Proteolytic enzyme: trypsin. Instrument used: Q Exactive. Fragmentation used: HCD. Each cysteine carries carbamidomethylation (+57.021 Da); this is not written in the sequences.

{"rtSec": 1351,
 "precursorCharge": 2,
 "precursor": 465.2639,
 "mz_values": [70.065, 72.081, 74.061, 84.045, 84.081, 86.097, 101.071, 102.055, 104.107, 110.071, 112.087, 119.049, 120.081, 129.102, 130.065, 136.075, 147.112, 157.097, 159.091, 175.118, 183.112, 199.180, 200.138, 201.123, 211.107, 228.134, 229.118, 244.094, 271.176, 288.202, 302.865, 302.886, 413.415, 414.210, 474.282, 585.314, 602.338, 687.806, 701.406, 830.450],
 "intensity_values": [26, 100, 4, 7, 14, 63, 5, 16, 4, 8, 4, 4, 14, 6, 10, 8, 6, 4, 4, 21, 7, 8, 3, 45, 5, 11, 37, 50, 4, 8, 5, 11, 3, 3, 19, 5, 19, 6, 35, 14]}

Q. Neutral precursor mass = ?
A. The calculation (m/z − 1.00728) × 2 returns 928.513 Da.

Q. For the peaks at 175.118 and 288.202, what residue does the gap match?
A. The two peaks differ by 113.084; this matches leucine or isoleucine (L/I), residue mass 113.084.

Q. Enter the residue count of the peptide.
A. The peptide is 7 residues long.

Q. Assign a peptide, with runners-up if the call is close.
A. VEVQWLR (prob. 99%)

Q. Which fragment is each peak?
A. y1 = 175.118 | y2 = 288.202 | y3 = 474.282 | y4 = 602.338 | y5 = 701.406 | y6 = 830.450 | b2 = 229.118 | y2-NH3 = 271.176 | y4-NH3 = 585.314 | b2-H2O = 211.107 | a2 = 201.123 | internal VQ-CO = 200.138 | internal VQ = 228.134 | internal VQW = 414.210 | immonium V = 72.081 | immonium E-H2O = 84.045 | immonium L/I = 86.097 | immonium Q = 101.071 | immonium E = 102.055 | immonium R-NH3 = 112.087 | immonium W = 159.091

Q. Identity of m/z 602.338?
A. The ion y4 accounts for m/z 602.338: the last 4 residues (QWLR), charge 1+.

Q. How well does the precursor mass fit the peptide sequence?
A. The calculated m/z equals 465.2638; accordingly, the error equals +0.2 ppm.

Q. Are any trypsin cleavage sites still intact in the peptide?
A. No missed sites.

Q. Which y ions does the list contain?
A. y1, y2, y3, y4, y5 and y6.